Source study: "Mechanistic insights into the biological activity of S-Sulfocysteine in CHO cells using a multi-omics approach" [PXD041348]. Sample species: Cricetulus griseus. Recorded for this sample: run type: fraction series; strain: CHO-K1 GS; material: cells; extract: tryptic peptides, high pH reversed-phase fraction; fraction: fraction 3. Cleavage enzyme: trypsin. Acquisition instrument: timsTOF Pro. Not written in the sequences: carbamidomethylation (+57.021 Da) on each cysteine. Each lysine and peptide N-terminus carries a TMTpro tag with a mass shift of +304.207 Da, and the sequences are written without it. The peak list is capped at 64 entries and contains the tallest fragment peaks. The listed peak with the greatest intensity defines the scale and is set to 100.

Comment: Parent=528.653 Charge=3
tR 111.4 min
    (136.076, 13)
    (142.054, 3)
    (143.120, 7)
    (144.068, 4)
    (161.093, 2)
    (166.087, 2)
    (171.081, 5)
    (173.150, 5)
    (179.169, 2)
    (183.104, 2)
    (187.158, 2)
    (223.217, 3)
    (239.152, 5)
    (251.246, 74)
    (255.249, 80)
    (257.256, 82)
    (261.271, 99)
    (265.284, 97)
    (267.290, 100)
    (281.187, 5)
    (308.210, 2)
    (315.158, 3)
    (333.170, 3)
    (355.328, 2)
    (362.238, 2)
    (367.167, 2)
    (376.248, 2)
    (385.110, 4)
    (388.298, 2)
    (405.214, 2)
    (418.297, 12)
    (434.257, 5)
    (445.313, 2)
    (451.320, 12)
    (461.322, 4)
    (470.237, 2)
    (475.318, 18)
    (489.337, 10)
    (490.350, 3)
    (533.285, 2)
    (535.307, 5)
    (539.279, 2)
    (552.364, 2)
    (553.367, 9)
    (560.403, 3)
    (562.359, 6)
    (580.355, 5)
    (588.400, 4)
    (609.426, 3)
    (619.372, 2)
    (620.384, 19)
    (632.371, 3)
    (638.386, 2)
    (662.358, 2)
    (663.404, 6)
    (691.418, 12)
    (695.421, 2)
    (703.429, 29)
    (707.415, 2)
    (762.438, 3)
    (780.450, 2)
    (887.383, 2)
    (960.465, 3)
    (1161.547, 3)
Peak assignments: 703.429 (b4), 475.318 (b2), 451.320 (y1), 418.297 (b1), 663.404 (y3-H2O), 588.400 (b3), 560.403 (a3), 552.364 (y2)
Leading candidate: LGLDISETK
Chance of being right: 0.90
Other possibilities: nothing close
Modifications: only the fixed ones; Molecular formula: C58[13C]14H124N12[15N]4O22; Cleavages seen: 6 of 8; Protein match: Phenylalanine--tRNA ligase beta subunit (Farsb, A0A9J7F7M2); Residues: 427-435; Precursor neutral mass: 1582.937 Da; Order not fixed by the main ion series: I5-E7